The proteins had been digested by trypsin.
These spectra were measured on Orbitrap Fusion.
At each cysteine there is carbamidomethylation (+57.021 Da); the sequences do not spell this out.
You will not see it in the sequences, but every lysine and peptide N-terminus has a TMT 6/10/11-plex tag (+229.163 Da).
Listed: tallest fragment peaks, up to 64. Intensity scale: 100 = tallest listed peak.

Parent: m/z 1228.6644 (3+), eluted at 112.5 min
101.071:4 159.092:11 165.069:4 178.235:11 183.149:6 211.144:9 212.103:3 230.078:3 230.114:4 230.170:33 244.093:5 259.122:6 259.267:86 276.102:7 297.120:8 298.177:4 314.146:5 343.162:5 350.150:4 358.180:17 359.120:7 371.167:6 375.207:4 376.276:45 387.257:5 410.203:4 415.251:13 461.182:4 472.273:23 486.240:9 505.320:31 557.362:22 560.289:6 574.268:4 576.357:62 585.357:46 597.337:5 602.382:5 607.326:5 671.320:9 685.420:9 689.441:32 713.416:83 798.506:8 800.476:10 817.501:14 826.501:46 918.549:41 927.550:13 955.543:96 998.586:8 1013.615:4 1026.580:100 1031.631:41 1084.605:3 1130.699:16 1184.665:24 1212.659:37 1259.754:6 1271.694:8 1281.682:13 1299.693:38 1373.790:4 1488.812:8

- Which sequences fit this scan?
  {"GQGIQLEAWSPLM[Oxidation]QGQLLDNEVLTQIAEK": "99%"}

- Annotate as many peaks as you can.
  imm(Q) = 101.071, imm(W) = 159.092, int PL-28 = 183.149, int PL = 211.144, int TQ-18 = 212.103, int DN = 230.078, int TQ = 230.114, tag ion = 230.170, int NE = 244.093, int M[Oxidation]Q = 276.102, int SPL = 298.177, int QGQ = 314.146, int LDN = 343.162, int PLM[Oxidation] = 358.180, int DNE = 359.120, y1 = 376.276, a2 = 387.257, b2 = 415.251, int M[Oxidation]QGQ = 461.182, b3 = 472.273, int PLM[Oxidation]Q = 486.240, y2 = 505.320, a4 = 557.362, y3 = 576.357, b4 = 585.357, int PLM[Oxidation]QGQ = 671.320, a5 = 685.420, y4 = 689.441, b5 = 713.416, a6 = 798.506, y5-17 = 800.476, y5 = 817.501, b6 = 826.501, y6 = 918.549, a7 = 927.550, b7 = 955.543, a8 = 998.586, y7-18 = 1013.615, b8 = 1026.580, y7 = 1031.631, y8 = 1130.699, a9 = 1184.665, b9 = 1212.659, y9 = 1259.754, a10 = 1271.694, b10-18 = 1281.682, b10 = 1299.693, y10 = 1373.790, y11 = 1488.812

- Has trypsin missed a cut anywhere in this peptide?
  Zero.

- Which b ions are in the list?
  b2, b3, b4, b5, b6, b7, b8, b9 and b10.